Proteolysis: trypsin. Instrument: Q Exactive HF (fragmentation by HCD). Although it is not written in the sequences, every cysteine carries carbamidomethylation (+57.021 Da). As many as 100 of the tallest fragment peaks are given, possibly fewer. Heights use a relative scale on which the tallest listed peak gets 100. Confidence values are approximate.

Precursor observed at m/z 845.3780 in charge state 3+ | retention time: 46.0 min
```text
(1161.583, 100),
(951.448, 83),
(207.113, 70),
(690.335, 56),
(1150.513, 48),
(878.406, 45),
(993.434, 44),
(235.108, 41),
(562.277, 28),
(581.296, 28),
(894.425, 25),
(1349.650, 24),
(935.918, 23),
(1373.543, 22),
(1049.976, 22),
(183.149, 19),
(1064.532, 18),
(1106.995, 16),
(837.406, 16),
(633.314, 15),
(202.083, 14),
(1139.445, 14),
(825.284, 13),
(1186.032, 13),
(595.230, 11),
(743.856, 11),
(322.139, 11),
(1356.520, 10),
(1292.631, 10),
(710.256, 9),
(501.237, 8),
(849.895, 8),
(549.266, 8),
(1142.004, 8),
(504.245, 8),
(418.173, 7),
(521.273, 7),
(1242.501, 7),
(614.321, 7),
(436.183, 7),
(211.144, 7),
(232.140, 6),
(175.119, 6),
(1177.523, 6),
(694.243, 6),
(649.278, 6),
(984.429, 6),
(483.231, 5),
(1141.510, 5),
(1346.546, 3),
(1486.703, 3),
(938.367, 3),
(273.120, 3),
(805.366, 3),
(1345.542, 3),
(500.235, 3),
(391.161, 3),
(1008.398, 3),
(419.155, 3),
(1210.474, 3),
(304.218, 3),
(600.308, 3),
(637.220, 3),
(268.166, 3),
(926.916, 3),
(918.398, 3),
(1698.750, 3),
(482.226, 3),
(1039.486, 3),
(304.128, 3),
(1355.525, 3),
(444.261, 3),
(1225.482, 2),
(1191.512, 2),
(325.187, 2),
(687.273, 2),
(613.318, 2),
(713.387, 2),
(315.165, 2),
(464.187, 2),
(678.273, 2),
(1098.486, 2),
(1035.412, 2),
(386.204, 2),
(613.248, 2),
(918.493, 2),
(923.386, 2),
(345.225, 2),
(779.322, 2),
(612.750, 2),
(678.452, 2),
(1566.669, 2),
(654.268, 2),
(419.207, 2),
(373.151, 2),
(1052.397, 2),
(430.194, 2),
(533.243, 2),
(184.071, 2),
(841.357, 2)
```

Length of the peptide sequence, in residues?
A total of 25 residues.

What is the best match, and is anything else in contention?
YASNLDDGPDHGMPLGGFGAGCIGR (prob. 0.99)

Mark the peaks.
y1 at 175.12, y2 at 232.14, y3 at 345.23, y5 at 562.28, y6 at 633.31, y7 at 690.34, y8 at 837.41, y8(2+) at 419.21, y9 at 894.43, y10 at 951.45, y11 at 1064.53, y12 at 1161.58, y12(2+) at 581.30, y13 at 1292.63, y14 at 1349.65, y15 at 1486.70, y15(2+) at 743.86, y17(2+) at 849.90, y18(2+) at 878.41, y19(2+) at 935.92, y20(2+) at 993.43, y21(2+) at 1049.98, y22(2+) at 1107.00, y23(2+) at 1150.51, y24(2+) at 1186.03, b2 at 235.11, b3 at 322.14, b4 at 436.18, b5 at 549.27, b7 at 779.32, b12 at 1242.50, b13 at 1373.54, b13(2+) at 687.27, y19-H2O(2+) at 926.92, y20-H2O(2+) at 984.43, y22-NH3(2+) at 1098.49, y23-H2O(2+) at 1141.51, y23-NH3(2+) at 1142.00, y24-NH3(2+) at 1177.52, b3-H2O at 304.13, b4-H2O at 418.17, b4-NH3 at 419.16, b12-NH3 at 1225.48, b12-H2O(2+) at 612.75, b13-H2O at 1355.53, b13-NH3 at 1356.52, b13-H2O(2+) at 678.27, a2 at 207.11, a5 at 521.27, a13 at 1345.54, internal PL-CO at 183.15, internal SN-H2O at 184.07, internal SN at 202.08, internal PL at 211.14, internal PLG at 268.17, internal ASN at 273.12, internal SNL at 315.17, internal PLGG at 325.19, internal ASNL at 386.20, internal SNLD at 430.19, b12-H2O(2+) 13C at 613.25, a13 13C at 1346.55

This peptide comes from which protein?
Sll1775 protein (sll1775, P73619), residues 31 to 55.